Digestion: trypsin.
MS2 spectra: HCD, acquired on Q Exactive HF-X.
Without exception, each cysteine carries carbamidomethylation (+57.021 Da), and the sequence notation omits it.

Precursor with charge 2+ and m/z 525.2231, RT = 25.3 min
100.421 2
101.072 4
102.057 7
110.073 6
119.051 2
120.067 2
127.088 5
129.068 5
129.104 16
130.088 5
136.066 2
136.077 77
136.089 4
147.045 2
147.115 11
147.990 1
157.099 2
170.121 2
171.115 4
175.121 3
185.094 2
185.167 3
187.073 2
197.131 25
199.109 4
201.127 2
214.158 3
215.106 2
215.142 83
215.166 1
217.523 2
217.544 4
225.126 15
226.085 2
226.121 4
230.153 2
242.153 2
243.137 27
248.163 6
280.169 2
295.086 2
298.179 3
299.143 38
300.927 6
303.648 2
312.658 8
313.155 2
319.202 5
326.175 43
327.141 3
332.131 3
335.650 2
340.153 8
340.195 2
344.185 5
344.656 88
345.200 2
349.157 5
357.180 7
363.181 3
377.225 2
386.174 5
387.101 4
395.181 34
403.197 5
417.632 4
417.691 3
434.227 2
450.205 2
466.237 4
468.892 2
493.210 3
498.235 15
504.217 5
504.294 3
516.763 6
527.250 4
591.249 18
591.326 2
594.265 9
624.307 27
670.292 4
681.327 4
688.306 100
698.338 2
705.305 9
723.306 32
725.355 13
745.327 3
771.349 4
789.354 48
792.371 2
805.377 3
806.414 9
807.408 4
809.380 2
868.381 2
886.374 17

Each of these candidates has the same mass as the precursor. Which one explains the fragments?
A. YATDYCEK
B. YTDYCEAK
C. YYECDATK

Option C.

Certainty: firm, 99%
Assignments: y1 +K at 147.115 | y2 +T at 248.163 | y3 +A at 319.202 | y4 +D at 434.227 | y5 +C at 594.265 | y6 +E at 723.306 | y7 +Y at 886.374 | b2 +YY at 327.141 | y1-H2O at 129.104 | y1-NH3 at 130.088 | y2-H2O at 230.153 | y6-H2O at 705.305 | a2 at 299.143 | imm E at 102.057 | imm Y at 136.077